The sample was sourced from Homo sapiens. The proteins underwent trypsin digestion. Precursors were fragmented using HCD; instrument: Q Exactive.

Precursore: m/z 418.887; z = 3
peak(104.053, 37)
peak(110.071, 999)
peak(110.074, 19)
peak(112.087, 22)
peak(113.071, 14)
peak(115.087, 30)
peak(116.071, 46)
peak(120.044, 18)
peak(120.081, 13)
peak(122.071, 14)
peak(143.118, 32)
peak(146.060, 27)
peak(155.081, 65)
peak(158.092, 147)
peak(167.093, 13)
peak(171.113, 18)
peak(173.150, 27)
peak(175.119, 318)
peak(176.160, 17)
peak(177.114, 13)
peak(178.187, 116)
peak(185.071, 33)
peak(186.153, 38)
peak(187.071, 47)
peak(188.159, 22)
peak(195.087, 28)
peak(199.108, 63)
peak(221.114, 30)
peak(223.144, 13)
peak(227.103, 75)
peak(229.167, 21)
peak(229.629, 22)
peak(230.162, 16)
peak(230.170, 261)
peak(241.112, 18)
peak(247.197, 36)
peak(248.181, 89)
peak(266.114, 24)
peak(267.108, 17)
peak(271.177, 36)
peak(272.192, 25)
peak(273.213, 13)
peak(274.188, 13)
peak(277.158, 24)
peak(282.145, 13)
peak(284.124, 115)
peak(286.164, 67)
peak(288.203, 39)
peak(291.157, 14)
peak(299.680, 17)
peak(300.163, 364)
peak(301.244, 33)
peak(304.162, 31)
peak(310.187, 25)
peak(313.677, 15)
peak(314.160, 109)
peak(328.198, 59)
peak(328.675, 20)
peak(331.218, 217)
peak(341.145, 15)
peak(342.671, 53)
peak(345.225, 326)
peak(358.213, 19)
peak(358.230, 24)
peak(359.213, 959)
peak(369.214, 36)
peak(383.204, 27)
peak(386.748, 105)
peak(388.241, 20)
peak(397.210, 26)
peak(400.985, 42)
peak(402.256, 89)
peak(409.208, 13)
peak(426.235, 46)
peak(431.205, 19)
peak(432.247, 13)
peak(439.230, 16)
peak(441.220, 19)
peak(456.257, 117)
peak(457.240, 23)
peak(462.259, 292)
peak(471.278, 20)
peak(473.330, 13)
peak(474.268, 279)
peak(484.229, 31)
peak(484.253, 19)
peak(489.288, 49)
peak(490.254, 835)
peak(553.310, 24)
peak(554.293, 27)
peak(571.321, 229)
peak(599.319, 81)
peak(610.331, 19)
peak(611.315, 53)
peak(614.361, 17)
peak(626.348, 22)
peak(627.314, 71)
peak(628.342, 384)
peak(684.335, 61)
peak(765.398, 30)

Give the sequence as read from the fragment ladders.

With m/z 418.887 and charge 3+, the precursor has a neutral mass of 1253.639 Da.

From a start of water plus a proton (19.018), the y ions read from the C-terminal end:
y1 175.119: +156.101 = R
y2 288.203: +113.084 = L/I
y3 345.225: +57.022 = G
y4 474.268: +129.043 = E
y5 571.321: +97.053 = P
y6 628.342: +57.021 = G
y7 765.398: +137.056 = H
From the last y ion up to MH+: 489.25 = a gap that fits E + M, after taking off the terminal +229.16 (order open)

Reading the b ions from the N-terminus, with a proton (1.007) as the start:
b1 359.213: +358.206 = E with the terminal +229.16
b2 490.254: +131.041 = M
b3 627.314: +137.060 = H
b4 684.335: +57.021 = G

The peptide assignment is (tmt)-EMHGPEGLR, for which the calculated mass is 1253.639 Da. These steps cannot tell L from I.

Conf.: confident, 99%
Ions assigned: imm(M) (104.053); imm(H) (110.071); imm(R-NH3) (112.087); int(GL-CO) (143.118); int(GP) (155.081); y1-NH3 (158.092); int(HG-CO) (167.093); int(GL) (171.113); y1 (175.119); int(EG) (187.071); int(HG) (195.087); int(PE-CO) (199.108); int(PE) (227.103); whole tag (230.170); int(GPE-H2O) (266.114); y2-NH3 (271.177); y5-H2O²⁺ (277.158); int(GPE) (284.124); y5²⁺ (286.164); y2 (288.203); b3²⁺ (314.160); y3-NH3 (328.198); a1 (331.218); int(GPEG) (341.145); b4²⁺ (342.671); y3 (345.225); b1 (359.213); y7²⁺ (383.204); int(PEGL) (397.210); y4-H2O (456.257); y4-NH3 (457.240); a2 (462.259); y4 (474.268); b7²⁺ (484.229); b2 (490.254); y5-H2O (553.310); y5-NH3 (554.293); y5 (571.321); a3 (599.319); y6-H2O (610.331); y6-NH3 (611.315); b3 (627.314); y6 (628.342); b4 (684.335); y7 (765.398)